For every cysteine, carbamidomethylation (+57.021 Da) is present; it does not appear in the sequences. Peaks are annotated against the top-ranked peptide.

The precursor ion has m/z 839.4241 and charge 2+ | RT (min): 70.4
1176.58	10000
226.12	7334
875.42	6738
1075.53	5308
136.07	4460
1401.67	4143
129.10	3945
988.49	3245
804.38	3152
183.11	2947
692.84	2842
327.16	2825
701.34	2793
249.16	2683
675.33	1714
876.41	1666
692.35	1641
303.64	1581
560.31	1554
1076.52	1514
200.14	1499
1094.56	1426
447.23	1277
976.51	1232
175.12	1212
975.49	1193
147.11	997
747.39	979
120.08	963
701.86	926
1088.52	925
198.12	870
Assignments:
mz,ion
175.12,y1 +R
447.23,y4 +TGN
560.31,y5 +I
675.33,y6 +D
804.38,y7 +E
875.42,y8 +A
988.49,y9 +L
1075.53,y10 +S
1176.58,y11 +T
1401.67,y13 +PQ
701.34,y13²⁺
692.35,y13-H2O²⁺
692.84,y13-NH3²⁺
249.16,a2
198.12,internal PQ-CO
226.12,internal PQ
327.16,internal PQT
136.07,Imm-Y
Best hit: LYPQTSLAEDITGNR
Assignment confidence: 99%
Runners-up: -
Modified residues: none
Precursor mass error: -2.0 ppm
Bonds covered: 10 of 14
Measured neutral mass: 1676.834 Da
Residues the ladder does not order: L1-Y2, P3-Q4, T12-N14

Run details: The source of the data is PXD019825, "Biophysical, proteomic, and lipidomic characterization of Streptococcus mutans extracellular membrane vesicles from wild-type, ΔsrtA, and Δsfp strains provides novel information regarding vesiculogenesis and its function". The sample analysed here came from Streptococcus mutans serotype C. Sample details: material: cytoplasmic membrane; medium: Terleckyj defined medium; genotype: srtA deletion. Peptides were produced with trypsin as the protease. MS instrument: Q Exactive HF.